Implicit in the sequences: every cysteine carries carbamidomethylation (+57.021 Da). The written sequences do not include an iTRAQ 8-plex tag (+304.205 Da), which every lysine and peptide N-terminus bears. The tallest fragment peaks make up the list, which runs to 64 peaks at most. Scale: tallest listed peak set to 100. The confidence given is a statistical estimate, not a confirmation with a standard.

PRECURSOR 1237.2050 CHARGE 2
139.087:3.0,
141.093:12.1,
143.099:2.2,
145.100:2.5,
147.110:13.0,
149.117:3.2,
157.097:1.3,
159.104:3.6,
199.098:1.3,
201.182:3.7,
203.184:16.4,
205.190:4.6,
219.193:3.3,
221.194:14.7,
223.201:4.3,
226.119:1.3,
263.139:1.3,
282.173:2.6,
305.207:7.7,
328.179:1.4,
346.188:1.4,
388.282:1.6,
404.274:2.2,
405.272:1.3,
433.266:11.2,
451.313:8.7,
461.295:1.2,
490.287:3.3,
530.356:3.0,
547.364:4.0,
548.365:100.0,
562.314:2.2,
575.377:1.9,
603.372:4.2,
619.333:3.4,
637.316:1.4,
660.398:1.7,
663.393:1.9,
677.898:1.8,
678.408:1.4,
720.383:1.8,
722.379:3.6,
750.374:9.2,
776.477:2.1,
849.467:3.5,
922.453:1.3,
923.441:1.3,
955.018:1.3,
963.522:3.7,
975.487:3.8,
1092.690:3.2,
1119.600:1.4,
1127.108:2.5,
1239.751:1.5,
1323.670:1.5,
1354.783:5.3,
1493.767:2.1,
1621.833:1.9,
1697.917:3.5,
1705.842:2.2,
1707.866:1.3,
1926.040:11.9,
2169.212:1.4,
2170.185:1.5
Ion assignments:
mz,ion
451.31,y1+
548.37,y2+
663.39,y3+
776.48,y4+
1119.60,y7+
433.27,b1+
490.29,b2+
603.37,b3+
660.40,b4+
1092.69,b5+
1239.75,b6+
1354.78,b7+
677.90,b7++
1697.92,b10+
849.47,b10++
1926.04,b12+
963.52,b12++
530.36,y2-H2O+
955.02,b12-NH3++
405.27,a1+
575.38,a3+
Shortlist:
* QGLGKFDVEDIDPK [confident]
Chemical formula: C90[13C]21H181N26[15N]3O33
Mass error: -1.5 ppm
Intensity explained: 53%
Cleavages seen: 11 of 13

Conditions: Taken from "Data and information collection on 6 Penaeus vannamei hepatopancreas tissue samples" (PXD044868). The sample was obtained from Penaeus vannamei. Recorded for this sample: material: hepatopancreas; treatment: white spot syndrome virus infection; time: 12 h post infection. The enzyme used for digestion was trypsin. Note that the instrument was Q Exactive HF.